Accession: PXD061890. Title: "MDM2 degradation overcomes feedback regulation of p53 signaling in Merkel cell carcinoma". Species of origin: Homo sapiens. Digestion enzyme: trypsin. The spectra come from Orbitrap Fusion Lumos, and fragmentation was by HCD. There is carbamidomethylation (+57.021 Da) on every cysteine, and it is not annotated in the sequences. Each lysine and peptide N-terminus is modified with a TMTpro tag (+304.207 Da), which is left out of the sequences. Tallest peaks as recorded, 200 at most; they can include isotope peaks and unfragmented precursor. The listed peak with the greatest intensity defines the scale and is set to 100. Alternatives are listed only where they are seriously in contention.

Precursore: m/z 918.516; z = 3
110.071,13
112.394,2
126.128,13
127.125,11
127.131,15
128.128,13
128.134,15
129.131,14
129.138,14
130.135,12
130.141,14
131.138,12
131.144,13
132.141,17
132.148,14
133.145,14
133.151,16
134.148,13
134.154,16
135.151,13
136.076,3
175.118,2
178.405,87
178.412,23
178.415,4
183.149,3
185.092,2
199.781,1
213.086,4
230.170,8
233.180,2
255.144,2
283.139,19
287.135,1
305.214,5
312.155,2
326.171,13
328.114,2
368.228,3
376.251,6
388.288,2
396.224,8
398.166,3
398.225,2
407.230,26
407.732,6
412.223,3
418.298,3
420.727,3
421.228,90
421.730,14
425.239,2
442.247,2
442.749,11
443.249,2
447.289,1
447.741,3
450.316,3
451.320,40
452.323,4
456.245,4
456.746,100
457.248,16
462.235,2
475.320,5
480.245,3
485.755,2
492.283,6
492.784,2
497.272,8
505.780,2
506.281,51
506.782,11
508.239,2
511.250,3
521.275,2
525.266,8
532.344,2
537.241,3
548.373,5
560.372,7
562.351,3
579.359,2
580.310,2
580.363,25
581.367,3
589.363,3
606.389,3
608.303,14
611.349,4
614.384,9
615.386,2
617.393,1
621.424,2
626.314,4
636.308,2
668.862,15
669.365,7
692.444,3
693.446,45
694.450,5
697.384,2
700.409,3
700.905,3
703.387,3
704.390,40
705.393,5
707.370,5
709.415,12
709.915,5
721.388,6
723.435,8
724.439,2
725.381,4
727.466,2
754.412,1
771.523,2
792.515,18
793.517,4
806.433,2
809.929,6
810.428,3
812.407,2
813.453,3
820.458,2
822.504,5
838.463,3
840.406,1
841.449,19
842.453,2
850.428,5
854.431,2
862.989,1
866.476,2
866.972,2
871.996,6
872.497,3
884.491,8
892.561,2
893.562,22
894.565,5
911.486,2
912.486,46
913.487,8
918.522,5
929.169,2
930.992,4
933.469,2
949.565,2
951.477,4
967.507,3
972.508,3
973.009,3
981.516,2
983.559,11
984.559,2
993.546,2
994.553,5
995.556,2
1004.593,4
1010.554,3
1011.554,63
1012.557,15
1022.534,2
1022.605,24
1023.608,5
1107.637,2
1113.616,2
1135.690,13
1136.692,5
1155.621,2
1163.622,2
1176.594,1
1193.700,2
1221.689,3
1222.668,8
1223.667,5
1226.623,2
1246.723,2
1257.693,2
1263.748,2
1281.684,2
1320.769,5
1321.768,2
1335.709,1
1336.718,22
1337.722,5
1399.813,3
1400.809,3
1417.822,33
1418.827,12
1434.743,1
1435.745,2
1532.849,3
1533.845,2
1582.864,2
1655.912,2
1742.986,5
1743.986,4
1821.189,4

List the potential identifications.
AVGGDHAVPLDPGQLETVLEK
Probability correct: 99%

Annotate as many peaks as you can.
| m/z | ion |
|---|---|
| 456.746 | b7(2+) |
| 421.228 | b6(2+) |
| 1011.554 | b8 |
| 506.281 | b8(2+) |
| 912.486 | b7 |
| 693.446 | y3 |
| 451.320 | y1 |
| 704.390 | b5 |
| 1417.822 | y10 |
| 580.363 | y2 |
| 1022.605 | y6 |
| 893.562 | y5 |
| 1336.718 | b11 |
| 841.449 | b6 |
| 283.139 | internal-PGQ |
| 792.515 | y4 |
| 132.141 | reporter ion |
| 457.248 | b7(2+) 13C |
| 133.151 | reporter ion |
| 134.154 | reporter ion |
| 668.862 | b11(2+) |
| 128.134 | reporter ion |
| 127.131 | reporter ion |
| 1012.557 | b8 13C |
| 129.131 | reporter ion |
| 130.141 | reporter ion |
| 133.145 | reporter ion |
| 608.303 | internal-PLDPGQ |
| 421.730 | b6(2+) 13C |
| 129.138 | reporter ion |
| 132.148 | reporter ion |
| 128.128 | reporter ion |
| 326.171 | internal-PLD |
| 131.144 | reporter ion |
| 135.151 | reporter ion |
| 110.071 | H immonium |
| 134.148 | reporter ion |
| 126.128 | reporter ion |
| 1135.690 | y7 |
| 709.415 | y10(2+) |
| 1418.827 | y10 13C |
| 130.135 | reporter ion |
| 131.138 | reporter ion |
| 506.782 | b8(2+) 13C |
| 127.125 | reporter ion |
| 983.559 | a8 |
| 497.272 | b8-H2O(2+) |
| 913.487 | b7 13C |
| 525.266 | internal-PGQLE |
| 396.224 | internal-PGQL |
| 884.491 | a7 |
| 669.365 | b11(2+) 13C |
| 376.251 | b1 |
| 809.929 | b14(2+) |
| 871.996 | y13(2+) |
| 694.450 | y3 13C |
| 709.915 | y10(2+) 13C |
| 1742.986 | y13 |
| 1337.722 | b11 13C |
| 1023.608 | y6 13C |
| 1320.769 | y9 |
| 305.214 | whole tag |
| 705.393 | b5 13C |
| 918.522 | precursor(3+) |
| 475.320 | b2 |
| 1136.692 | y7 13C |
| 894.565 | y5 13C |
| 611.349 | b10(2+) |
| 213.086 | internal-DP |
| 626.314 | internal-PGQLET |
| 1004.593 | y6-H2O |
| 793.517 | y4 13C |
| 452.323 | y1 13C |
| 1743.986 | y13 13C |
| 930.992 | b16(2+) |
| 412.223 | b6-H2O(2+) |
| 398.166 | internal-DPGQ |
| 480.245 | internal-PLDPG |
| 562.351 | y2-H2O |
| 589.363 | b4 |
| 447.741 | b7-H2O(2+) |
| 1400.809 | y10-H2O 13C |
| 1532.849 | y11 |
| 700.905 | y10-NH3(2+) |
| 700.409 | y10-H2O(2+) |
| 1399.813 | y10-H2O |
| 1221.689 | b10 |
| 581.367 | y2 13C |
| 972.508 | b17-H2O(2+) |
| 813.453 | a6 |
| 872.497 | y13(2+) 13C |
| 810.428 | b14(2+) 13C |
| 973.009 | b17-H2O(2+) 13C |
| 1246.723 | y8-NH3 |
| 425.239 | internal-VPLD |
| 981.516 | b17(2+) |
| 1321.768 | y9 13C |
| 984.559 | a8 13C |
| 866.972 | b15(2+) 13C |
| 443.249 | internal-LETV |
| 842.453 | b6 13C |
| 866.476 | b15(2+) |
| 1263.748 | y8 |
| 1533.845 | y11 13C |
| 532.344 | b3 |
| 1022.534 | b18-NH3(2+) |
| 185.092 | internal-DP-CO |
| 993.546 | b8-H2O |
| 1193.700 | a10 |
| 447.289 | y5(2+) |
| 862.989 | y13-H2O(2+) |

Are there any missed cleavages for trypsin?
Zero.